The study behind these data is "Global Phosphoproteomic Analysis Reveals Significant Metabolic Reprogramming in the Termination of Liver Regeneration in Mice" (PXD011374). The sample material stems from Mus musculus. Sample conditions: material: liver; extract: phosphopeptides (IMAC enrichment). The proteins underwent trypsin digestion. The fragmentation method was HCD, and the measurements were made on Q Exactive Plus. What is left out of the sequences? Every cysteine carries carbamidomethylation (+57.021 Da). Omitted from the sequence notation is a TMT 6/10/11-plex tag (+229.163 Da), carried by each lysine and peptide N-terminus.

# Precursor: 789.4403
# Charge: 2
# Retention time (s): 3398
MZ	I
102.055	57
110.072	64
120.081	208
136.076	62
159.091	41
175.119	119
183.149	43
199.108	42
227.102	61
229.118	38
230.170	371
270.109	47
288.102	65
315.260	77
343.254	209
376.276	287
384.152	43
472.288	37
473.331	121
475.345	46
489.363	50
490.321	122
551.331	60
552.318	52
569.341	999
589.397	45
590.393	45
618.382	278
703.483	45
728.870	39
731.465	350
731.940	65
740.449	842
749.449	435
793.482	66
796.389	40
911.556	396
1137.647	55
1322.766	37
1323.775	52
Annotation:
ion	m/z
y1 +R	175.119
y4 +PLS	472.288
y5 +P	569.341
b1 +L	343.254
b2 +F	490.321
b3 +Q	618.382
b4 +L	731.465
y5-H2O	551.331
y5-NH3	552.318
y10-H3PO4	1137.647
b6-H3PO4	911.556
a1	315.260
parent-H3PO4^2+	740.449
imm(F)	120.081
tag ion	230.170
Candidate: LFQLPT[Phospho]PPLSR [confident, 99%]
Elemental formula: C68[13C]4H118N16[15N]O20P
Precursor mass error: +5.0 ppm
Explained intensity: 68%
Bond coverage: 7 of 10
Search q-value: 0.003
Source protein: Choline/ethanolaminephosphotransferase 1 (Cept1, Q8BGS7)
Residues: 35-45
Order not shown by the fragments: P5-T6, P8-S10